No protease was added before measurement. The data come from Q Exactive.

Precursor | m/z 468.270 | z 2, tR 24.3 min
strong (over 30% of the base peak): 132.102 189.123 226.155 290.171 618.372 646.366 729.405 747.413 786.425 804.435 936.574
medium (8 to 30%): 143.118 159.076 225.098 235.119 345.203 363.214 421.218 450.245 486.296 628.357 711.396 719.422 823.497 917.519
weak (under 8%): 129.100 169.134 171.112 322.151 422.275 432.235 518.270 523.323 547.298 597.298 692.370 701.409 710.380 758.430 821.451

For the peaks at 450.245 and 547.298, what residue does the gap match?
The separation is 97.053, consistent with proline (P) at residue mass 97.053.

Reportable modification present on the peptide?
No.

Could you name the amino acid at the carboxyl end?
The residue is leucine or isoleucine (L/I).

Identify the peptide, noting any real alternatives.
KPHSPVTGL (99%)

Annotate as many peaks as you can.
132.10 [y1], 159.08 [int. TG], 171.11 [y2-H2O], 189.12 [y2], 225.10 [int. HS], 226.16 [b2], 235.12 [int. PH], 290.17 [y3], 322.15 [int. PHS], 345.20 [b3-H2O], 363.21 [b3], 421.22 [int. HSPV], 432.24 [b4-H2O], 450.25 [b4], 486.30 [y5], 518.27 [int. PHSPV], 547.30 [b5], 618.37 [a6], 628.36 [b6-H2O], 646.37 [b6], 692.37 [y7-H2O], 710.38 [y7], 719.42 [a7], 729.41 [b7-H2O], 747.41 [b7], 786.43 [b8-H2O], 804.44 [b8]

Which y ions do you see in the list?
y1, y2, y3, y5 and y7.

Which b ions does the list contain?
b2, b3, b4, b5, b6, b7 and b8.

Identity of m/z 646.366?
m/z 646.366 is labelled b6, which refers to the first 6 residues (KPHSPV), charge 1+.

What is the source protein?
Mitogen-activated protein kinase kinase kinase 4 (MAP3K4, Q9Y6R4), residues 1132 to 1140.